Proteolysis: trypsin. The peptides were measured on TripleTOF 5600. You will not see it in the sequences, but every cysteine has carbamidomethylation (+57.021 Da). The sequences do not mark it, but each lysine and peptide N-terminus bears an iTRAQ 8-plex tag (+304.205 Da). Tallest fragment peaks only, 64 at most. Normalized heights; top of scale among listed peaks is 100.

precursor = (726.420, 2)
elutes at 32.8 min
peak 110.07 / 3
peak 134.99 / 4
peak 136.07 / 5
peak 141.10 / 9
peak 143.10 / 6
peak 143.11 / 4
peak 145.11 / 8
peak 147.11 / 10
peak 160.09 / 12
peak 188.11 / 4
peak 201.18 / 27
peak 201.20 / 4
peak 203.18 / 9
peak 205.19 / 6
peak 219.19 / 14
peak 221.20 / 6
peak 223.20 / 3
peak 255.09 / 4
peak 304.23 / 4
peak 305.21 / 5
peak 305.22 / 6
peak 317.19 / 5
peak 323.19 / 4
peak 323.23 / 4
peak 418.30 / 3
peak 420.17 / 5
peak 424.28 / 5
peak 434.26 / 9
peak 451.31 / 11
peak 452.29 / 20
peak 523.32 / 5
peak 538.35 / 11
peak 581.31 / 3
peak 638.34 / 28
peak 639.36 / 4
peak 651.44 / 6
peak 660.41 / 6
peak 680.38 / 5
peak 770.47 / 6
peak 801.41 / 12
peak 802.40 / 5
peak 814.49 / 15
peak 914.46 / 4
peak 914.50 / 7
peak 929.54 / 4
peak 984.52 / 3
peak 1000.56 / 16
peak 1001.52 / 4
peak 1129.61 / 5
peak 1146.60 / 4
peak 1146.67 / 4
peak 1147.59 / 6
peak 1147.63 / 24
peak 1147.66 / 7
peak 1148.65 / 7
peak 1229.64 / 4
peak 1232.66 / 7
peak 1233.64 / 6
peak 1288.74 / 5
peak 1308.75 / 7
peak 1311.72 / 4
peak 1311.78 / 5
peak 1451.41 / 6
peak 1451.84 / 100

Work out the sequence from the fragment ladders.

The precursor is at m/z 726.420, its charge is 2+, and its neutral mass is 1450.825 Da.

We read the y series from the C-terminus, starting from water plus a proton (19.018):
y1 451.31: +432.29 = K(+304.21)
y2 538.35: +87.04 = S
y3 651.44: +113.09 = L/I
y4 814.49: +163.05 = Y
y 1000.56: +186.07 = possibly W, or A + D, or E + G
Remainder from the last y ion to MH+: 451.27 = F with the terminal +304.21

b ions in order from the N-terminus, measured from a proton (1.007):
b1 452.29: +451.28 = F with the terminal +304.21
b2 523.32: +71.03 = A
b3 638.34: +115.02 = D
b4 801.41: +163.07 = Y
b5 914.50: +113.09 = L/I
b6 1001.52: +87.02 = S
Beyond the last b ion, up to the whole peptide (MH+, less water): 432.30 = K(+304.21)

The sequence assigned to this spectrum is FADYISK, and its computed mass is 1450.828 Da. These steps cannot tell L from I.

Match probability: 99%
Ions assigned: {"136.07": "imm. Y", "424.28": "a1", "451.31": "y1", "452.29": "b1", "523.32": "b2", "538.35": "y2", "638.34": "b3", "651.44": "y3", "801.41": "b4", "814.49": "y4", "914.50": "b5", "929.54": "y5", "1000.56": "y6", "1001.52": "b6", "1451.84": "p"}